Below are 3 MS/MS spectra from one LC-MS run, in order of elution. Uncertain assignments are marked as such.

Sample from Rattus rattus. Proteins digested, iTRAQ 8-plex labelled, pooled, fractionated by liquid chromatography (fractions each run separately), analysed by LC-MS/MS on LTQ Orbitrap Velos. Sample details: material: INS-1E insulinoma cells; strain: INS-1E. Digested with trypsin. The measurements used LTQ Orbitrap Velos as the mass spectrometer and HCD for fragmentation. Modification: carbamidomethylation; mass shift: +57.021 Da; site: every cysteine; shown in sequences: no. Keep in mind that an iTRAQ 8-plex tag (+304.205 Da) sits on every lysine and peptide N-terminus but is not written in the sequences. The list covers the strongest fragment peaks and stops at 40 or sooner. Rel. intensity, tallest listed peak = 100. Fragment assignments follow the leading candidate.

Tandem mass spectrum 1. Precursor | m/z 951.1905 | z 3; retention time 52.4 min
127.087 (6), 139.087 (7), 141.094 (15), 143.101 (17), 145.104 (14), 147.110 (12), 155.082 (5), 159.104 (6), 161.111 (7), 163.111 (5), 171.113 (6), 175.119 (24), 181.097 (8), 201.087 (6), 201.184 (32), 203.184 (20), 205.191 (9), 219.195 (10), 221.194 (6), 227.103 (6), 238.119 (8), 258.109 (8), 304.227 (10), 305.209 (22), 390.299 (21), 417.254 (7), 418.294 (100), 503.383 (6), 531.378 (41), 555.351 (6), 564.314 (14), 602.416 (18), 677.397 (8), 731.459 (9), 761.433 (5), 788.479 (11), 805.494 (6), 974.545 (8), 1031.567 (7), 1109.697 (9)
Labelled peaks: 418.29 b1, 531.38 b2, 175.12 y1, 305.21 tag ion, 390.30 a1, 602.42 b3, 564.31 y4, 788.48 b5, 731.46 b4, 1109.70 y6, 974.55 b7, 258.11 AEG internal, 677.40 y5, 1031.57 b8, 555.35 y6²⁺, 201.09 AE internal, 503.38 a2, 127.09 GP-CO internal, 227.10 PE internal, 155.08 GP internal, 761.43 y10²⁺
Proposed peptides:
1. IIAEGAN[+0.9840]GPTTPEADKIFLER (strong)
Mods: deamidation on N7; Chemical formula: C113[13C]14H207N31[15N]2O40

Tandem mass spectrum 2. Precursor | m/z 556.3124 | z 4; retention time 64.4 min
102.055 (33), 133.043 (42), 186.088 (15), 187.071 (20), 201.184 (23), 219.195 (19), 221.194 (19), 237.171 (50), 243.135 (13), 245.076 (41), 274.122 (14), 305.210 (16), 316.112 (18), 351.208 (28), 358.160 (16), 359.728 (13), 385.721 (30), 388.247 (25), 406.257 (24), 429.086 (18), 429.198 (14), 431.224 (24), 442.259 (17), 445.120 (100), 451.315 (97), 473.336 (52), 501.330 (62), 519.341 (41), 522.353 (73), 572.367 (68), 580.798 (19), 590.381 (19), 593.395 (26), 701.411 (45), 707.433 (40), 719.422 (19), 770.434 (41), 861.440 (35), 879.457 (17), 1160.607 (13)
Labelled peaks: none
Proposed peptides: not identified

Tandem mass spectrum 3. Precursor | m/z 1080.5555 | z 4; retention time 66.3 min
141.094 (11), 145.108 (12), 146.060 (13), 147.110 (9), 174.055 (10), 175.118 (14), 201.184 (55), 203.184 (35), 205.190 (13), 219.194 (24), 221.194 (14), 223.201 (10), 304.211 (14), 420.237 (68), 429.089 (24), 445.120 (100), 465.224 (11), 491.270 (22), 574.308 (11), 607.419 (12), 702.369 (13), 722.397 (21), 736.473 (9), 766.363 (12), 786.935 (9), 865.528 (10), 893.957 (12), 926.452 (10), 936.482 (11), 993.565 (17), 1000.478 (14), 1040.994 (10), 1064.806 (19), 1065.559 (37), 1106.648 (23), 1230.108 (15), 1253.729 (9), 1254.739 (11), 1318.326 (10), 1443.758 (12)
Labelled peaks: 420.24 b1, 1106.65 y6, 491.27 b2, 993.57 y5, 304.21 y2²⁺, 175.12 y1, 1000.48 b6, 702.37 b4-CH4SO, 607.42 y2, 766.36 b4, 574.31 b3-CH4SO, 1254.74 y7 13C, 936.48 b6-CH4SO, 865.53 y4, 1040.99 b13²⁺, 736.47 y3, 1253.73 y7
Proposed peptides:
1. DAM[+15.9949]QYASESKDTELAEELLQWFLQEEKR isolated at M+3 (weak)
2. DAM[+15.9949]QYASESKDTELAEELLQ[+0.9840]WFLQEEKR isolated at M+2 (weak)
Deamidation and a 13C precursor both add about 1 Da.